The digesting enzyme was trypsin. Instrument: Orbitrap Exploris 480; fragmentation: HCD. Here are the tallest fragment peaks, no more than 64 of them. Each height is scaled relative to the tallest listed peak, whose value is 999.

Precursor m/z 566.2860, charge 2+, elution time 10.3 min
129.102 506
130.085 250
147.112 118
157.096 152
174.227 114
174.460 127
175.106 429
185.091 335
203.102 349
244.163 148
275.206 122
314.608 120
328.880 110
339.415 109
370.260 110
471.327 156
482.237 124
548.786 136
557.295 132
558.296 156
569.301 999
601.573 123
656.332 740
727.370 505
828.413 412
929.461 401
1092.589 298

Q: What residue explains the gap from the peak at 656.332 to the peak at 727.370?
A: The difference is 71.038, which corresponds to alanine (A), residue mass 71.037.

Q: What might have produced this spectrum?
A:
- TTTTASPPGGNK (confident)

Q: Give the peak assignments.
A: y1-H2O 129.10 | y1-NH3 130.09 | y1 147.11 | a2 175.11 | b2-H2O 185.09 | b2 203.10 | y6 569.30 | y7 656.33 | y8 727.37 | y9 828.41 | y10 929.46

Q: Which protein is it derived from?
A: UBA domain-containing protein (spe-48, Q8WTK0), residues 73 to 84.

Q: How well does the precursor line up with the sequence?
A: The error is +0.6 ppm, given a calculated m/z of 566.2857.

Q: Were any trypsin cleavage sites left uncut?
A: Zero missed sites.